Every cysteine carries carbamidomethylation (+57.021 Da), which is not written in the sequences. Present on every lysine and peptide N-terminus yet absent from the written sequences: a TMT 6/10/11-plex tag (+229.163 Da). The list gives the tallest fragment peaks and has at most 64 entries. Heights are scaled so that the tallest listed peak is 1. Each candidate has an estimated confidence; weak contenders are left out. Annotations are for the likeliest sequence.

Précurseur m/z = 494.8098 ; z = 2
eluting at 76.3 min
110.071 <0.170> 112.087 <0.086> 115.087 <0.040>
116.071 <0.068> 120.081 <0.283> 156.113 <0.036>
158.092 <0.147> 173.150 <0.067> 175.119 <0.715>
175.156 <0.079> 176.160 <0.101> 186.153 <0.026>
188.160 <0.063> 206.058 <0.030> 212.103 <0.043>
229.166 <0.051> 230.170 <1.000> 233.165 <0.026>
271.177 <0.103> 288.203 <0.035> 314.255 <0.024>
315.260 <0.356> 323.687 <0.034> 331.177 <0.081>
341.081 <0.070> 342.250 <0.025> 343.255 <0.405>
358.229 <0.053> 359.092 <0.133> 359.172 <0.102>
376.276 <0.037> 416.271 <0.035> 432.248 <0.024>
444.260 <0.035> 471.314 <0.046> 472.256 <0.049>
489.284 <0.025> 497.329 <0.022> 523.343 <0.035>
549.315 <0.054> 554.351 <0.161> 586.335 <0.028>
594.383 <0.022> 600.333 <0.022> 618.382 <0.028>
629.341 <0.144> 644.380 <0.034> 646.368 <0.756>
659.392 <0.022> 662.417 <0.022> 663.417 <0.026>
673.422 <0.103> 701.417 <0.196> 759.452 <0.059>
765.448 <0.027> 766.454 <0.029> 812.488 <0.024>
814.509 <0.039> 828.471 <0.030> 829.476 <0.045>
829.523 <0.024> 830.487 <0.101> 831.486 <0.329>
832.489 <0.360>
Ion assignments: 175.119 (y1 +R), 288.203 (y2 +L), 549.315 (y5 +GGF), 646.368 (y6 +P), 323.687 (y6²⁺), 343.255 (b1 +I), 497.329 (b3 +PG), 554.351 (b4 +G), 701.417 (b5 +F), 814.509 (b6 +L), 158.092 (y1-NH3), 271.177 (y2-NH3), 629.341 (y6-NH3), 315.260 (a1), 673.422 (a5), 212.103 (internal-PGG), 359.172 (internal-PGGF), 472.256 (internal-PGGFL), 112.087 (R-NH3 immonium), 120.081 (F immonium), 230.170 (whole tag)
Leading candidate: IPGGFLR [high]
Theoretical neutral mass: 987.6068 Da; Precursor mass error: -1.8 ppm; Bonds covered: 6 of 6; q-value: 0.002; Precursor neutral mass: 987.605 Da

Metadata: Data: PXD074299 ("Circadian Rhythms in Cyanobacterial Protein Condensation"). The analysed material came from Synechococcus elongatus PCC 7942 = FACHB-805. Sample details: strain: PCC 7942; time: dusk; extract: soluble supernatant fraction. Protease: trypsin. Instrument used: Orbitrap Fusion Lumos. Fragmentation used: HCD.